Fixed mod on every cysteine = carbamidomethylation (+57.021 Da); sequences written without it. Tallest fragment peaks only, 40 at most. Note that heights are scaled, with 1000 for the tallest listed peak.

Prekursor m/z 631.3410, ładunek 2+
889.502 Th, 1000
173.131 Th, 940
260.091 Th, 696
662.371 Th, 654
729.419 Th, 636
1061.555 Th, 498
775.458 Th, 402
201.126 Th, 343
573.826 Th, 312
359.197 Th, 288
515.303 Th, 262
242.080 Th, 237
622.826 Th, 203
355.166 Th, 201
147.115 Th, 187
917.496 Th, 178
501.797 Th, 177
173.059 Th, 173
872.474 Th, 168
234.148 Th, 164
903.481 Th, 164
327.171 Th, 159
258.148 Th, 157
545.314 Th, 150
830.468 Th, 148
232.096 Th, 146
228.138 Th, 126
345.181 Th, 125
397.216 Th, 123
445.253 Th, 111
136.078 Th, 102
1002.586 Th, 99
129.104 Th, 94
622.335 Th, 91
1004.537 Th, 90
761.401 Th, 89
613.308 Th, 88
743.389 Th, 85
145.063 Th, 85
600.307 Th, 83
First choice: DGSINLFRPDK
Probability correct: 99%
PTMs: none; Chemical formula: C55H88N16O18; Calculated monoisotopic mass: 1260.6463 Da; Mass error: +16.8 ppm; Intensity explained: 75%; Bond coverage: 9 of 10; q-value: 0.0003; From protein: Branched-chain-amino-acid aminotransferase (ilvE, A0A1D2K8Z0); Species: Brochothrix thermosphacta; Observed mass: 1260.667 Da; Order taken from the database: P9-D10
Peaks accounted for:
889.502 Th, 1000 (y7)
173.131 Th, 940 (int SI-CO)
260.091 Th, 696 (b3)
662.371 Th, 654 (y5)
729.419 Th, 636 (?)
1061.555 Th, 498 (?)
775.458 Th, 402 (y6)
201.126 Th, 343 (int SI)
573.826 Th, 312 (y10²⁺)
359.197 Th, 288 (y3)
515.303 Th, 262 (y4)
242.080 Th, 237 (b3-H2O)
622.826 Th, 203 (precursor-NH3²⁺)
355.166 Th, 201 (b4-H2O)
147.115 Th, 187 (y1)
917.496 Th, 178 (?)
501.797 Th, 177 (y8²⁺)
173.059 Th, 173 (b2)
872.474 Th, 168 (y7-NH3)
234.148 Th, 164 (?)
903.481 Th, 164 (b8)
327.171 Th, 159 (?)
258.148 Th, 157 (int GSI)
545.314 Th, 150 (y9²⁺)
830.468 Th, 148 (?)
232.096 Th, 146 (a3)
228.138 Th, 126 (int IN)
345.181 Th, 125 (?)
397.216 Th, 123 (?)
445.253 Th, 111 (y7²⁺)
136.078 Th, 102 (?)
1002.586 Th, 99 (y8)
129.104 Th, 94 (y1-H2O)
622.335 Th, 91 (precursor-H2O²⁺)
1004.537 Th, 90 (?)
761.401 Th, 89 (?)
613.308 Th, 88 (?)
743.389 Th, 85 (?)
145.063 Th, 85 (a2)
600.307 Th, 83 (b6)

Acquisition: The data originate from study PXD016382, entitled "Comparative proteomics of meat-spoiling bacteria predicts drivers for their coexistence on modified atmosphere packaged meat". Conditions of this sample: material: bacterial cells; medium: meat simulation medium; time: exponential growth phase. Digestion enzyme: trypsin. Fragmentation: HCD; instrument: Q Exactive HF-X.